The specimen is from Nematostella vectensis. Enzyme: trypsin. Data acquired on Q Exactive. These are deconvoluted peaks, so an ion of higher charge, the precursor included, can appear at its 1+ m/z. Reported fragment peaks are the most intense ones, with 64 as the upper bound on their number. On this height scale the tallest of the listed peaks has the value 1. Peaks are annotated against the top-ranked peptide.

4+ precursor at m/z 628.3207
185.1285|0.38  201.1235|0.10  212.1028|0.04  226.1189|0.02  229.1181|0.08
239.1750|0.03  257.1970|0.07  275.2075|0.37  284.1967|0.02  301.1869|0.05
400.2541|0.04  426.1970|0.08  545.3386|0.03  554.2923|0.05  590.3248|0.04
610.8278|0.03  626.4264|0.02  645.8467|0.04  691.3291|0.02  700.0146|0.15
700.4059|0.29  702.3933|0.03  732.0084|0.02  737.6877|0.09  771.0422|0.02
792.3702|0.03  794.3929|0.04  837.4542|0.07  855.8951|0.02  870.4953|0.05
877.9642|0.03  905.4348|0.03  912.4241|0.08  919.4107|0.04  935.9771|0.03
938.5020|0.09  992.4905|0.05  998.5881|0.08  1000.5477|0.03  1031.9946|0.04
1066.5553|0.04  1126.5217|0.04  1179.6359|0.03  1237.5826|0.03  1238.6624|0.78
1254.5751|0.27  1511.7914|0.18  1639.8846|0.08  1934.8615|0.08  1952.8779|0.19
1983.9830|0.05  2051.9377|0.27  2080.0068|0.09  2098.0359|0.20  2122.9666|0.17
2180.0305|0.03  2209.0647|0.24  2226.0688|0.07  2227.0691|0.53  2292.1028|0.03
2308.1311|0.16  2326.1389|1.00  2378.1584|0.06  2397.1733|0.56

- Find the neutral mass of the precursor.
  Take the m/z, subtract 1.00728, multiply what remains by 4, and you get 2509.254 Da.

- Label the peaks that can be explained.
  275.2075 y2
837.4542 y7
938.5020 y8
1066.5553 y9
1179.6359 y10
590.3248 y10(2+)
1511.7914 y13
1639.8846 y14
877.9642 y15(2+)
1983.9830 y17
992.4905 y17(2+)
2098.0359 y18
700.0146 y18(3+)
2227.0691 y19
2326.1389 y20
2397.1733 y21
185.1285 b2
284.1967 b3
257.1970 y2-H2O
645.8467 y11-NH3(2+)
2080.0068 y18-H2O
2209.0647 y19-H2O
2308.1311 y20-H2O
201.1235 VE-CO internal
212.1028 PN internal
229.1181 VE internal
426.1970 PNVD internal
554.2923 PNVDK internal

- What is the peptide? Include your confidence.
  LAVENNDDKGFQIQTHPNVDKK (prob. 0.99)

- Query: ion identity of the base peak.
  Peak at m/z 2326.1389, assigned y20: the last 20 residues (VENNDDKGFQIQTHPNVDKK), charge 1+.

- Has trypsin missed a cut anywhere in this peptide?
  No cut occurred after K9 and K21, so the count is 2.

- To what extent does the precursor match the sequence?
  Theoretical m/z = 628.3213, thus error = -1.0 ppm.